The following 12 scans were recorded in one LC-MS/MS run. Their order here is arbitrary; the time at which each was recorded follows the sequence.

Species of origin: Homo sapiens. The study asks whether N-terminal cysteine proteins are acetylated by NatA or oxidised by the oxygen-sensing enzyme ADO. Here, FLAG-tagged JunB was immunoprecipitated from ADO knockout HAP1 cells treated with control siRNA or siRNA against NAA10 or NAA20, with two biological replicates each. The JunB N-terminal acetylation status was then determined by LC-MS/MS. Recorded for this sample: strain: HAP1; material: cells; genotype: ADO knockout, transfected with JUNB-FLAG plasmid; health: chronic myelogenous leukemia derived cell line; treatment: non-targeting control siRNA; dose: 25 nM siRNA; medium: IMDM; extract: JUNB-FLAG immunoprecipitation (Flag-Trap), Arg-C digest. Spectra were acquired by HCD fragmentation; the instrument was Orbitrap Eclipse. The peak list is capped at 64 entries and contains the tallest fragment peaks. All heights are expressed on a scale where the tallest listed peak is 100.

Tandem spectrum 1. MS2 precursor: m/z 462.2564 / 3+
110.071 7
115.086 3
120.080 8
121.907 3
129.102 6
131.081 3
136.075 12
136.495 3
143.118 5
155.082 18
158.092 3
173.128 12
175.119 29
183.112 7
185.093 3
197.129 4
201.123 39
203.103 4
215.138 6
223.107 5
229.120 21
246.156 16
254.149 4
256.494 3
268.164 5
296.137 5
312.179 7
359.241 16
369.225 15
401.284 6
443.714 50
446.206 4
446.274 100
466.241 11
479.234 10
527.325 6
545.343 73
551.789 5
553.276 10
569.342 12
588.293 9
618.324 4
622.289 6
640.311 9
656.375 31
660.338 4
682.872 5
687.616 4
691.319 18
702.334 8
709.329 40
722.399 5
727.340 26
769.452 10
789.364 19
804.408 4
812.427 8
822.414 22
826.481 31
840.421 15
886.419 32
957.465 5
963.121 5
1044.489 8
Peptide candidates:
- GISHASSSIVSLAR (confidence 99%)
Ions assigned: 175.119 is y1 +R, 246.156 is y2 +A, 359.241 is y3 +L, 446.274 is y4 +S, 545.343 is y5 +V, 466.241 is b5, 553.276 is b6 +S, 640.311 is b7 +S, 727.340 is b8 +S, 840.421 is b9 +I, 158.092 is y1-17, 527.325 is y5-18, 622.289 is b7-18, 709.329 is b8-18, 822.414 is b9-18, 143.118 is a2, 812.427 is a9, 173.128 is int(IS-28), 183.112 is int(IS-18), 201.123 is int(IS), 296.137 is int(SHA), 110.071 is H immonium
Eluted at 32.3 min

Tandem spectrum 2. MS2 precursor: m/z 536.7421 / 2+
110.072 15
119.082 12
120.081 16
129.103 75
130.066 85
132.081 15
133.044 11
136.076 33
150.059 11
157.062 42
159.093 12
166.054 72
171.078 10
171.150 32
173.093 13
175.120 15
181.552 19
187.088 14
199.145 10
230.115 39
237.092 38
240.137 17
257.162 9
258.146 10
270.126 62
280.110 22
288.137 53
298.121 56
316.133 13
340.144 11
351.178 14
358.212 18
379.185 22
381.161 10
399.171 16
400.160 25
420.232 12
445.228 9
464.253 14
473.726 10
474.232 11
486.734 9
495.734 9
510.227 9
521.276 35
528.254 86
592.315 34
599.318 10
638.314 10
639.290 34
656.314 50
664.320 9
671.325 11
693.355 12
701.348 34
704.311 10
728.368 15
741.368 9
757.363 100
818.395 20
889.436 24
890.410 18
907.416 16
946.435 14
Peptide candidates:
- EWTQKYAM(+15.99) (confidence 99%)
Ions assigned: 166.054 is y1 +M(+15.99), 237.092 is y2 +A, 400.160 is y3 +Y, 528.254 is y4 +K, 656.314 is y5 +Q, 757.363 is y6 +T, 379.185 is y6(2+), 316.133 is b2 +EW, 173.093 is y2-64, 464.253 is y4-64, 592.315 is y5-64, 639.290 is y5-17, 298.121 is b2-18, 399.171 is b3-18, 818.395 is b6-18, 889.436 is b7-18, 890.410 is b7-17, 288.137 is a2, 230.115 is int(TQ), 257.162 is int(QK), 358.212 is int(TQK), 420.232 is int(QKY), 521.276 is int(TQKY), 136.076 is Y immonium, 159.093 is W immonium
Eluted at 36.5 min

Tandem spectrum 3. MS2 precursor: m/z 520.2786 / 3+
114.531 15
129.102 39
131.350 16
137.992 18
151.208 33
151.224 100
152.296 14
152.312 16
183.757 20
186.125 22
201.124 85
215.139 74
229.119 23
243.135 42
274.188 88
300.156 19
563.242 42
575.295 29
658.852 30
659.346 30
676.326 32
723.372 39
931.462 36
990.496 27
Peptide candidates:
- LEGLSKQLDWDVR (confidence 99%)
Ions assigned: 274.188 is y2 +VR, 575.295 is y4 +WD, 931.462 is y7 +QLD, 658.852 is y11(2+), 723.372 is y12(2+) +E, 243.135 is b2 +LE, 300.156 is b3 +G, 215.139 is a2, 201.124 is int(LS), 229.119 is int(LD)
Eluted at 48.4 min

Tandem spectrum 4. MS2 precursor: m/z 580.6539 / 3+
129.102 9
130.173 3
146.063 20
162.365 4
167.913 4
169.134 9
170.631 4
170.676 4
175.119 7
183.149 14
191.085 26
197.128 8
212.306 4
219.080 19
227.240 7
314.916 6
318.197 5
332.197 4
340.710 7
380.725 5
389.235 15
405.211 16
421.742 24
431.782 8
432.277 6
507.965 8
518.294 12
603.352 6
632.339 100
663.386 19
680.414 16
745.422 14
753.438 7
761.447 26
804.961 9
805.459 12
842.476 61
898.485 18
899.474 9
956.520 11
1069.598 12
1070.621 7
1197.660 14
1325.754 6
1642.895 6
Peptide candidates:
- MSPVKQLNPINLTER (confidence 99%)
Ions assigned: 175.119 is y1 +R, 405.211 is y3 +TE, 518.294 is y4 +L, 632.339 is y5 +N, 745.422 is y6 +I, 842.476 is y7 +P, 421.742 is y7(2+), 956.520 is y8 +N, 1069.598 is y9 +L, 1197.660 is y10 +Q, 1325.754 is y11 +K, 663.386 is y11(2+), 761.447 is y13(2+) +PV, 507.965 is y13(3+), 804.961 is y14(2+) +S, 219.080 is b2 +MS, 898.485 is b8, 191.085 is a2, 169.134 is int(PV-28), 197.128 is int(PV), 680.414 is int(PVKQLN), 805.459 is y14(2+) M+1
Eluted at 44.4 min

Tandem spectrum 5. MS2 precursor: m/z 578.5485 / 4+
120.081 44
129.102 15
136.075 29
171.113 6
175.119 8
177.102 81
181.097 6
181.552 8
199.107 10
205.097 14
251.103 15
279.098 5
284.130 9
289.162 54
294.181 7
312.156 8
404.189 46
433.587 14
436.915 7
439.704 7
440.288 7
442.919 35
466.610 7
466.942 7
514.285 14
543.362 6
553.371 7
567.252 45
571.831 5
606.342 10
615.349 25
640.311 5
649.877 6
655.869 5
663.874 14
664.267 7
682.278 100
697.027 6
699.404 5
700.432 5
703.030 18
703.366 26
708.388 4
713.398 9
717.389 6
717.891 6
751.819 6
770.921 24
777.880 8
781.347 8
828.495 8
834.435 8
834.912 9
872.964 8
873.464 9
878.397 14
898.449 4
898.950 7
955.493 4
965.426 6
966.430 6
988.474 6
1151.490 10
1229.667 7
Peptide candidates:
- GFPTIKIFQKGESPVDYDGGR (confidence 99%)
Ions assigned: 175.119 is y1 +R, 289.162 is y3 +GG, 404.189 is y4 +D, 567.252 is y5 +Y, 284.130 is y5(2+), 682.278 is y6 +D, 781.347 is y7 +V, 878.397 is y8 +P, 439.704 is y8(2+), 965.426 is y9 +S, 1151.490 is y11 +GE, 898.449 is y16(2+), 703.030 is y19(3+) +PTI, 205.097 is b2 +GF, 717.389 is b13(2+), 872.964 is b16(2+) +PVD, 664.267 is y6-18, 708.388 is b13-18(2+), 177.102 is a2, 171.113 is int(PT-28), 181.097 is int(PT-18), 199.107 is int(PT), 251.103 is int(DY-28), 279.098 is int(DY), 312.156 is int(PVD), 440.288 is int(PTIK), 553.371 is int(PTIKI), 120.081 is F immonium, 136.075 is Y immonium, 703.366 is y19(3+) M+1, 717.891 is b13(2+) M+1, 873.464 is b16(2+) M+1, 898.950 is y16(2+) M+1, 966.430 is y9 M+1
Eluted at 52.0 min

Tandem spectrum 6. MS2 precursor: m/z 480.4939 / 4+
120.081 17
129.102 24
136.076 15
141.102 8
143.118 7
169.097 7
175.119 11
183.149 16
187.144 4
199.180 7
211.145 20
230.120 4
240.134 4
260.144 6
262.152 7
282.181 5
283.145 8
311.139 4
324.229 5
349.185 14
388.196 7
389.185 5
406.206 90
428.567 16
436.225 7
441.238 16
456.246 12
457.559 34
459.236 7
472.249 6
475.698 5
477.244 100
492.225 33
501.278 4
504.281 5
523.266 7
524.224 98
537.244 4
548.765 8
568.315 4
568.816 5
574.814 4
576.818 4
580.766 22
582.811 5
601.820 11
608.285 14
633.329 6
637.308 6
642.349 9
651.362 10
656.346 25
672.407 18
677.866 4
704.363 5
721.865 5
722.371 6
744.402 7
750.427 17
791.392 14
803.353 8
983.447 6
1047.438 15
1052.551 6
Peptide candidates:
- MKEKQDKIYFMAGSSR (confidence 99%)
Ions assigned: 175.119 is y1 +R, 262.152 is y2 +S, 349.185 is y3 +S, 406.206 is y4 +G, 477.244 is y5 +A, 608.285 is y6 +M, 260.144 is b2 +MK, 389.185 is b3 +E, 501.278 is b8(2+), 582.811 is b9(2+) +Y, 656.346 is b10(2+) +F, 721.865 is b11(2+) +M, 388.196 is y4-18, 459.236 is y5-18, 230.120 is y5-18(2+), 436.225 is b7-17(2+), 120.081 is F immonium, 136.076 is Y immonium, 722.371 is b11(2+) M+1
Probably co-isolated: APLIPM(+15.99)EHC(+57.02)TTR (3+, m/z 481.24): 169.097 is b2, 282.181 is b3, 537.244 is y4, 803.353 is y6, 1047.438 is y8
Eluted at 24.1 min

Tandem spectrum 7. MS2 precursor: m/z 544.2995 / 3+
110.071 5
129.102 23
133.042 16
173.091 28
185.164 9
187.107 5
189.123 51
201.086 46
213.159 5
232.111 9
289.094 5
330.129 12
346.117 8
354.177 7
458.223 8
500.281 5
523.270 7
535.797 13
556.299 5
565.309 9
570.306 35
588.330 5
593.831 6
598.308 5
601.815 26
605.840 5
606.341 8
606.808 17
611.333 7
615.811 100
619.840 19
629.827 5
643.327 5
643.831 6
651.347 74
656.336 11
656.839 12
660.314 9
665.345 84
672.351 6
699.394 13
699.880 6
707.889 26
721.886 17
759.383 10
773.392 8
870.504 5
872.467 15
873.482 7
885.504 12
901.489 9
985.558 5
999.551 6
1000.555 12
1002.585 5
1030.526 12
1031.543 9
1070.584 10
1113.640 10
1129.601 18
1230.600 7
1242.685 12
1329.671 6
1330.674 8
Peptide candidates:
- AEEKIKSVGGAC(+57.02)VLVA (confidence 99%)
Ions assigned: 189.123 is y2 +VA, 201.086 is b2 +AE, 330.129 is b3 +E, 458.223 is b4 +K, 699.394 is b6 +IK, 885.504 is b8 +SV, 999.551 is b10 +GG, 500.281 is b10(2+), 1070.584 is b11 +A, 535.797 is b11(2+), 1230.600 is b12 +C(+57.02), 615.811 is b12(2+), 1329.671 is b13 +V, 665.345 is b13(2+), 721.886 is b14(2+) +L, 606.808 is b12-18(2+), 656.336 is b13-18(2+), 656.839 is b13-17(2+), 173.091 is a2, 185.164 is int(VL-28), 187.107 is int(SV), 213.159 is int(VL), 289.094 is int(GAC(+57.02)), 346.117 is int(GGAC(+57.02)), 133.042 is C(cam) immonium, 1330.674 is b13 M+1
Eluted at 35.9 min

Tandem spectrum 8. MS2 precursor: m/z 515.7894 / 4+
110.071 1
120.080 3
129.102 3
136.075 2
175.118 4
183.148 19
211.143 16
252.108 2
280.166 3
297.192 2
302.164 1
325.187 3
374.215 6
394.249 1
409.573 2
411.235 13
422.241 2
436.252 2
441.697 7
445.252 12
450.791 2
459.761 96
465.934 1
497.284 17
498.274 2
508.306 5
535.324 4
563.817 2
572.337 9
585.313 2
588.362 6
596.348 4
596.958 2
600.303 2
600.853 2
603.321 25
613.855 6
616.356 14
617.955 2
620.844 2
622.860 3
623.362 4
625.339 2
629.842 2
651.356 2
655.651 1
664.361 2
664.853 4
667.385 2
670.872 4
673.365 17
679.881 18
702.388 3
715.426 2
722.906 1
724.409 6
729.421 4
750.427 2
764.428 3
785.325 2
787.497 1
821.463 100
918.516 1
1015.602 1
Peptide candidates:
- KKRNFILDQTNVSAAAQR (confidence 99%)
Ions assigned: 175.118 is y1 +R, 374.215 is y3 +AQ, 445.252 is y4 +A, 603.321 is y6 +SA, 302.164 is y6(2+), 702.388 is y7 +V, 129.102 is b2(2+) +KK, 787.497 is b6, 394.249 is b6(2+), 450.791 is b7(2+) +L, 1015.602 is b8 +D, 508.306 is b8(2+), 572.337 is b9(2+) +Q, 622.860 is b10(2+) +T, 679.881 is b11(2+) +N, 729.421 is b12(2+) +V, 585.313 is y6-18, 563.817 is b9-17(2+), 613.855 is b10-18(2+), 670.872 is b11-18(2+), 120.080 is F immonium, 623.362 is b10(2+) M+1
Probably co-isolated: LPPGAVPPGAR (2+, m/z 516.30): 211.143 is b2, 436.252 is b5, 497.284 is y5, 535.324 is b6, 596.348 is y6, 667.385 is y7, 724.409 is y8, 821.463 is y9, 918.516 is y10
Eluted at 27.2 min

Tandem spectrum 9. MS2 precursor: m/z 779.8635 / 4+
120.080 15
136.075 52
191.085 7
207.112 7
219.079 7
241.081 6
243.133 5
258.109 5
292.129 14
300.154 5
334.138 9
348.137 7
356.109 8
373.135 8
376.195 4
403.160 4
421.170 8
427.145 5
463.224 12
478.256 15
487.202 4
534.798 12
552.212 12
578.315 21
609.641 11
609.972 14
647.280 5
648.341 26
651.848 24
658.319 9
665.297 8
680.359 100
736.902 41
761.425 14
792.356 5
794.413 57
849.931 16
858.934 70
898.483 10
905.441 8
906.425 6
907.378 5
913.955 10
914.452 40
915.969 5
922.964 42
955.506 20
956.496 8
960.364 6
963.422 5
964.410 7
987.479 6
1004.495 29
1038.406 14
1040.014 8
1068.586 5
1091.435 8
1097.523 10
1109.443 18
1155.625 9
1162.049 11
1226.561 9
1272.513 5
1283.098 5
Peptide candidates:
- MSFGEIEEDAYQEDLGFSLGHLGKSGSGR (confidence 99%)
Ions assigned: 376.195 is y4, 463.224 is y5 +S, 648.341 is y7 +GK, 761.425 is y8 +L, 898.483 is y9 +H, 955.506 is y10 +G, 478.256 is y10(2+), 1068.586 is y11 +L, 534.798 is y11(2+), 1155.625 is y12 +S, 578.315 is y12(2+), 651.848 is y13(2+) +F, 680.359 is y14(2+) +G, 736.902 is y15(2+) +L, 794.413 is y16(2+) +D, 858.934 is y17(2+) +E, 922.964 is y18(2+) +Q, 1004.495 is y19(2+) +Y, 1040.014 is y20(2+) +A, 1097.523 is y21(2+) +D, 1162.049 is y22(2+) +E, 1226.561 is y23(2+) +E, 219.079 is b2 +MS, 552.212 is b5 +FGE, 665.297 is b6 +I, 1038.406 is b9 +EED, 1109.443 is b10 +A, 1272.513 is b11 +Y, 849.931 is y17-18(2+), 913.955 is y18-18(2+), 914.452 is y18-17(2+), 348.137 is b3-18, 647.280 is b6-18, 1091.435 is b10-18, 191.085 is a2, 243.133 is int(EI), 258.109 is int(QE), 292.129 is int(YQ), 300.154 is int(GEI), 334.138 is int(FGE), 373.135 is int(QED), 403.160 is int(YQE-18), 421.170 is int(YQE), 487.202 is int(IEED), 120.080 is F immonium, 136.075 is Y immonium
Eluted at 63.7 min

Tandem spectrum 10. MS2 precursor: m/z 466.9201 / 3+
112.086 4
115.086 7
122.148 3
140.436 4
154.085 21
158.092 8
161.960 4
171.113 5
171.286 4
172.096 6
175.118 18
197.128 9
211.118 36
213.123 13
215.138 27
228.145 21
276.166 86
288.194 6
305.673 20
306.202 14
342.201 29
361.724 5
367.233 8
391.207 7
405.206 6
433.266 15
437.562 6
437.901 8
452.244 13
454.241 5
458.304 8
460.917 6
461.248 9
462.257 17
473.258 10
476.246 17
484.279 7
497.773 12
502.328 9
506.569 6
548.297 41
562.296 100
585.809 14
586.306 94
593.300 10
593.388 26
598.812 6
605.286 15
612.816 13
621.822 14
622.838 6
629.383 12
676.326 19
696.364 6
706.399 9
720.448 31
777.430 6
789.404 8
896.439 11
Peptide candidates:
- ARPERLAEAETR (confidence 99%)
Ions assigned: 175.118 is y1 +R, 276.166 is y2 +T, 405.206 is y3 +E, 476.246 is y4 +A, 605.286 is y5 +E, 676.326 is y6 +A, 789.404 is y7 +L, 473.258 is y8(2+) +R, 586.306 is y10(2+) +PE, 391.207 is y10(3+), 228.145 is b2 +AR, 454.241 is b4 +PE, 305.673 is b5(2+) +R, 462.257 is b8(2+) +LAE, 497.773 is b9(2+) +A, 562.296 is b10(2+) +E, 612.816 is b11(2+) +T, 158.092 is y1-17, 211.118 is b2-17, 706.399 is b6-17, 777.430 is b7-17, 460.917 is p-18(3+), 461.248 is p-17(3+), 696.364 is int(PERLAE), 112.086 is R-17 immonium
Eluted at 17.8 min

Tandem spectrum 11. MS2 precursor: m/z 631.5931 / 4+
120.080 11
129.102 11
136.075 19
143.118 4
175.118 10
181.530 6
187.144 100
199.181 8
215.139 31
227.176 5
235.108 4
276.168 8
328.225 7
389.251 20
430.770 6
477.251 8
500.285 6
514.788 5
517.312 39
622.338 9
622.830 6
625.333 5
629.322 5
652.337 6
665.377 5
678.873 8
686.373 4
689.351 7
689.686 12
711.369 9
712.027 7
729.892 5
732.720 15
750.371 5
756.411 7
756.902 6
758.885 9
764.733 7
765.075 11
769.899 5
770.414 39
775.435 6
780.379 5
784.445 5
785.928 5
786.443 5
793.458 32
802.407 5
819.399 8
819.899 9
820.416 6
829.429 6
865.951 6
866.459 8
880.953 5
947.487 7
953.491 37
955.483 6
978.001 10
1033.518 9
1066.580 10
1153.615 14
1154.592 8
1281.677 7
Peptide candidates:
- TLLLQGHHDKVQSLC(+57.02)YLQLTR (confidence 99%)
Ions assigned: 175.118 is y1 +R, 276.168 is y2 +T, 389.251 is y3 +L, 517.312 is y4 +Q, 793.458 is y6 +YL, 953.491 is y7 +C(+57.02), 477.251 is y7(2+), 1066.580 is y8 +L, 1153.615 is y9 +S, 1281.677 is y10 +Q, 880.953 is y14(2+), 978.001 is y16(2+) +GH, 652.337 is y16(3+), 732.720 is y18(3+) +LQ, 770.414 is y19(3+) +L, 215.139 is b2 +TL, 328.225 is b3 +L, 865.951 is b15(2+), 947.487 is b16(2+) +Y, 500.285 is y4-17, 1033.518 is y17-17(2+), 187.144 is a2, 199.181 is int(LL-28), 227.176 is int(LL), 136.075 is Y immonium, 866.459 is b15(2+) M+1
Eluted at 46.3 min

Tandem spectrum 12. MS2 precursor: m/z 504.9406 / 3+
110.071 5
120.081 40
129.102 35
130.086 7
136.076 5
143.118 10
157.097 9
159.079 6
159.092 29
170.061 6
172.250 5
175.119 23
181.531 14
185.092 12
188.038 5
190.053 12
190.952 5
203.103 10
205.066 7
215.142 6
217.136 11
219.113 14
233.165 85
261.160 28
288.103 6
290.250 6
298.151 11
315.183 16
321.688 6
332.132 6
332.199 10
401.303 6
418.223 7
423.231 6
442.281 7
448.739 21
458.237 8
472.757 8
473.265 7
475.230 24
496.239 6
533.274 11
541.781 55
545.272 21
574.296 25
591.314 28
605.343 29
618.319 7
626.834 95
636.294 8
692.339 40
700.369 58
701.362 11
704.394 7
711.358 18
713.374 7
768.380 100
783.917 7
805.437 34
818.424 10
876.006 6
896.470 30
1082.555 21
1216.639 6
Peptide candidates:
- IFAVWKGHVGQDR (confidence 99%)
Ions assigned: 175.119 is y1 +R, 475.230 is y4 +GQD, 574.296 is y5 +V, 711.358 is y6 +H, 768.380 is y7 +G, 896.470 is y8 +K, 448.739 is y8(2+), 1082.555 is y9 +W, 541.781 is y9(2+), 591.314 is y10(2+) +V, 626.834 is y11(2+) +A, 418.223 is y11(3+), 700.369 is y12(2+) +F, 261.160 is b2 +IF, 332.199 is b3 +A, 533.274 is y9-17(2+), 618.319 is y11-17(2+), 233.165 is a2, 129.102 is int(VG-28), 157.097 is int(VG), 219.113 is int(FA), 315.183 is int(WK), 110.071 is H immonium, 120.081 is F immonium, 159.092 is W immonium
Eluted at 33.7 min